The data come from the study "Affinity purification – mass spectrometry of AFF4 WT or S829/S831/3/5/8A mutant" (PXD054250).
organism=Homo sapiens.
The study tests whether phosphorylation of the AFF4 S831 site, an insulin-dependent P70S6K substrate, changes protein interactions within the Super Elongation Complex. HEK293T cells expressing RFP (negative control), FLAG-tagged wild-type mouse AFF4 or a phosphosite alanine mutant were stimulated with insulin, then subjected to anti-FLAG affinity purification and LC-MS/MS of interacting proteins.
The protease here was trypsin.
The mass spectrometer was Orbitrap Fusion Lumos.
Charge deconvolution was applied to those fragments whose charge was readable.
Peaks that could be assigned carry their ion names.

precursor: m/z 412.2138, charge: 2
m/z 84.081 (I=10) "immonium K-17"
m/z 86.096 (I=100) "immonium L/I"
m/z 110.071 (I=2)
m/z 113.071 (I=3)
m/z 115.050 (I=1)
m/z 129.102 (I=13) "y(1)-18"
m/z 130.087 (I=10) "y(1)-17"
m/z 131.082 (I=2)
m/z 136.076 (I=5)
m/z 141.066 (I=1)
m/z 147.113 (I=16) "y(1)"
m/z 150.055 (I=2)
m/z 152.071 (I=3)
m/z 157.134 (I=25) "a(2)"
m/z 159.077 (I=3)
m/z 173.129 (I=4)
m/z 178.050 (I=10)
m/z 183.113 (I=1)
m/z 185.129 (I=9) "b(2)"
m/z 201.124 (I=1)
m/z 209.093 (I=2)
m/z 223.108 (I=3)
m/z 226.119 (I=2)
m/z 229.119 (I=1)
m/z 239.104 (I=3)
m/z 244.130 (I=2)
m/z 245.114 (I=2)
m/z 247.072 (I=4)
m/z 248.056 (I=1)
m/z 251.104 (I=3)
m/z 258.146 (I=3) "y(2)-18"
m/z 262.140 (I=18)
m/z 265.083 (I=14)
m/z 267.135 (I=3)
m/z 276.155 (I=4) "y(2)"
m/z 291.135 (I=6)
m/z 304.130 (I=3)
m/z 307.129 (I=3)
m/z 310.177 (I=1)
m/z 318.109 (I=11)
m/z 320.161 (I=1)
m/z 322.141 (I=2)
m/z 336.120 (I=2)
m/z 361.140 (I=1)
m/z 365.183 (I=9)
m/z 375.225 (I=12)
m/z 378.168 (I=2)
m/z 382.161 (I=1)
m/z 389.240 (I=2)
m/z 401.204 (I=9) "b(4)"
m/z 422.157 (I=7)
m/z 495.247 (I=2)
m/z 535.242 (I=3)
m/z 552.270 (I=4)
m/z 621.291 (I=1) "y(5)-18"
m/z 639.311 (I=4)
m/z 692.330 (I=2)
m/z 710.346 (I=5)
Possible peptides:
* ALESFEK - uncertain, 40%
* LTGEFEK - outside chance, 20%
* other - uncertain, 40%
Another sequence also explains some of the peaks.
Precursor neutral mass: 822.413 Da